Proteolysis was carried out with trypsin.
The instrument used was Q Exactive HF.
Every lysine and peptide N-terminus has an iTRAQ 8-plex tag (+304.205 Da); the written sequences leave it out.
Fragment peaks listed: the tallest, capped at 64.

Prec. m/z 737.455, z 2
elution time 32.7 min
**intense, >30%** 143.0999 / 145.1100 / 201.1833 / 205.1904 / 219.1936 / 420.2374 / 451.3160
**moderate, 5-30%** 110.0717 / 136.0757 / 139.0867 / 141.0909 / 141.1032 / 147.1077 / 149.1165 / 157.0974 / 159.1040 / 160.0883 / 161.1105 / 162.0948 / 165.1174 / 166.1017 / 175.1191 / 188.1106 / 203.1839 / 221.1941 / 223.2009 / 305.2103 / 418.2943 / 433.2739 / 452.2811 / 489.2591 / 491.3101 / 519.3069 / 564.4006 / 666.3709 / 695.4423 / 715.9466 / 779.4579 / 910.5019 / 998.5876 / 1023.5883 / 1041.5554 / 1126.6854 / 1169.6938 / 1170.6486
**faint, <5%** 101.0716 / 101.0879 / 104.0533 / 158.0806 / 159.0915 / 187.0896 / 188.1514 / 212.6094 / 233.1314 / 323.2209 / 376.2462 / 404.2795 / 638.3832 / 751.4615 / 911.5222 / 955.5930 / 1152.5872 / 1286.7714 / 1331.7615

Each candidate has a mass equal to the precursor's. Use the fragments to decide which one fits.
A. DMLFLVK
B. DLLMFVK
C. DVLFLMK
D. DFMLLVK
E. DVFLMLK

It is E, DVFLMLK.

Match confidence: fairly confident, 90%
Fragment annotation:
451.3160: y1
564.4006: y2
695.4423: y3
955.5930: y5
420.2374: b1
519.3069: b2
666.3709: b3
779.4579: b4
910.5019: b5
1023.5883: b6
491.3101: a2
638.3832: a3
751.4615: a4
104.0533: imm(M)
305.2103: cleaved tag